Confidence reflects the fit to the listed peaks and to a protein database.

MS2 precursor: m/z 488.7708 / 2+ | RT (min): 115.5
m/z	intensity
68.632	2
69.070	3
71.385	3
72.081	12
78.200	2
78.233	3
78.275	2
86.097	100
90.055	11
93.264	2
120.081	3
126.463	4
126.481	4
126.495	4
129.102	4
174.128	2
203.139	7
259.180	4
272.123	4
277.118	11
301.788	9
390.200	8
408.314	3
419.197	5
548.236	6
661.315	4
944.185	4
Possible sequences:
#1 DGVFELLIA (confidence 99%)
Modifications: none
Molecular formula: C46H73N9O14
Precursor mass error: -0.7 ppm
Matched intensity: 75%
Backbone bonds with an ion: 6 of 8
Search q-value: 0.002
Organism: Sordaria macrospora
Measured neutral mass: 975.527 Da
Cleavage: one end was not made by the enzyme
Peak annotations: 72.081 [imm. V], 86.097 [imm. L/I], 90.055 [y1], 120.081 [imm. F], 203.139 [y2], 272.123 [b3], 277.118 [internal-FE], 390.200 [internal-FEL], 419.197 [b4], 548.236 [b5], 661.315 [b6]

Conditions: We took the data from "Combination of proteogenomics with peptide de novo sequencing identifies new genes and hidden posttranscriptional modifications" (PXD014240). The sample material stems from Sordaria macrospora. The sample: strain: R19027 (wild type); genotype: wild type; genome: PRJNA391581; material: mycelium; time: 7 days; medium: BMM liquid medium; method: trypsin digestion, pH 8. Cleavage enzyme: trypsin.